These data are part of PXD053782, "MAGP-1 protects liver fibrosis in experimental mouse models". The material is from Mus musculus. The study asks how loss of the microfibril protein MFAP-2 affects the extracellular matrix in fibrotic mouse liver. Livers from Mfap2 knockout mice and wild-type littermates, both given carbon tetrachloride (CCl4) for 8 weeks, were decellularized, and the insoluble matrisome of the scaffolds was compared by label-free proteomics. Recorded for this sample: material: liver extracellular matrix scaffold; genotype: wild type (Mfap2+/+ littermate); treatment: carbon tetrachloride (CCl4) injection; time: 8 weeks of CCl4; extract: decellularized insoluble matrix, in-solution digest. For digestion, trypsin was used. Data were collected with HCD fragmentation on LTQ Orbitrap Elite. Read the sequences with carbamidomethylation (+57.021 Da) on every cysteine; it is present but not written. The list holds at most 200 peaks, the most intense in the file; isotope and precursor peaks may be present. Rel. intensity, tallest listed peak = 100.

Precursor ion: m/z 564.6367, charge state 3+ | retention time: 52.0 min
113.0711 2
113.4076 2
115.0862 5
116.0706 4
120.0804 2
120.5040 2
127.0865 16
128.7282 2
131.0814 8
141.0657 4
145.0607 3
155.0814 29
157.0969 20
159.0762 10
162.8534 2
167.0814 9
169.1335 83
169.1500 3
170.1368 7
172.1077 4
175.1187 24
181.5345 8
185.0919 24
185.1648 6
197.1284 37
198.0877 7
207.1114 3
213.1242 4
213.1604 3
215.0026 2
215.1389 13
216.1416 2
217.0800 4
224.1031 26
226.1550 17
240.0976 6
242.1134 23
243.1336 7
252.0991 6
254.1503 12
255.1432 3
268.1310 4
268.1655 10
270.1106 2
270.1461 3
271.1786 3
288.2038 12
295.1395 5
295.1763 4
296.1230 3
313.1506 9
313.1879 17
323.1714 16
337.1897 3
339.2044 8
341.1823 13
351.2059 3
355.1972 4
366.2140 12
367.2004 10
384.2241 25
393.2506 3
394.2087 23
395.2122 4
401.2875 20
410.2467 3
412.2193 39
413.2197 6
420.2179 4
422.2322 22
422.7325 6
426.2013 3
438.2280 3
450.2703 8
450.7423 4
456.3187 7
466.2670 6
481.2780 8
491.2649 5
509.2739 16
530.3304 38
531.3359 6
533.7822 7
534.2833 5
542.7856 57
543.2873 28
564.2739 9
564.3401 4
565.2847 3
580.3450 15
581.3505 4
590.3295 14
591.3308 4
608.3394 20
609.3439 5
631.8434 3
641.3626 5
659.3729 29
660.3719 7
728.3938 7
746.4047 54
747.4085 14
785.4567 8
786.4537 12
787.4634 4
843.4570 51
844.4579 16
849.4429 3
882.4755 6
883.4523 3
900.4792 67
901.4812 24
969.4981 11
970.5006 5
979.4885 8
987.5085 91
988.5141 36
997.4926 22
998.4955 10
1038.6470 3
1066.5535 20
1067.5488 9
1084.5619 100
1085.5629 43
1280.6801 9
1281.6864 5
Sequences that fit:
1) ASGPVPVPSGPSEELLR - 99%
Elemental formula: C74H122N20O25; Monoisotopic mass: 1690.8890 Da; Error: -0.4 ppm; Explained intensity: 83%; Bond coverage: 14 of 16; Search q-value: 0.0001; From protein: EMILIN-1 (Emilin1, Q99K41); Precursor neutral mass: 1690.888 Da; Order not fixed by the main ion series: A1-S2, G3-P4
Matched peaks: y1 (175.12), y2 (288.20), y3 (401.29), y4 (530.33), y5 (659.37), y6 (746.40), y7 (843.46), y7(2+) (422.23), y8 (900.48), y8(2+) (450.74), y9 (987.51), y10 (1084.56), y10(2+) (542.79), y12 (1280.68), b2 (159.08), b4 (313.15), b5 (412.22), b6 (509.27), b7 (608.34), b10 (849.44), y2-NH3 (271.18), y5-H2O (641.36), y6-H2O (728.39), y8-H2O (882.48), y8-NH3 (883.45), y9-H2O (969.50), y10-H2O (1066.55), y10-H2O(2+) (533.78), y12-H2O(2+) (631.84), b2-H2O (141.07), b3-H2O (198.09), b4-H2O (295.14), b5-H2O (394.21), b6-H2O (491.26), b7-H2O (590.33), a2 (131.08), a5 (384.22), a6 (481.28), a7 (580.35), int(GP-CO) (127.09), int(SG) (145.06), int(GP) (155.08), int(PS-CO) (157.10), int(PS-H2O) (167.08), int(PV-CO) (169.13), int(PS) (185.09), int(PV) (197.13), int(EL-CO) (215.14), int(SE) (217.08), int(SGP-H2O) (224.10), int(SGP) (242.11), int(EL) (243.13), int(GPV) (254.15), int(SGPV) (341.18), int(PVPV) (393.25), int(PSGPS) (426.20), int(PV-CO) M+1 (170.14), int(EL-CO) M+1 (216.14), b5-H2O M+1 (395.21), b5 M+1 (413.22), y7(2+) M+1 (422.73), y4 M+1 (531.34), y10-H2O(2+) M+1 (534.28), y10(2+) M+1 (543.29), a7 M+1 (581.35), b7-H2O M+1 (591.33), b7 M+1 (609.34), y5 M+1 (660.37), y6 M+1 (747.41), y7 M+1 (844.46), y8 M+1 (901.48), y9-H2O M+1 (970.50), y9 M+1 (988.51), y10-H2O M+1 (1067.55), y10 M+1 (1085.56), y12 M+1 (1281.69)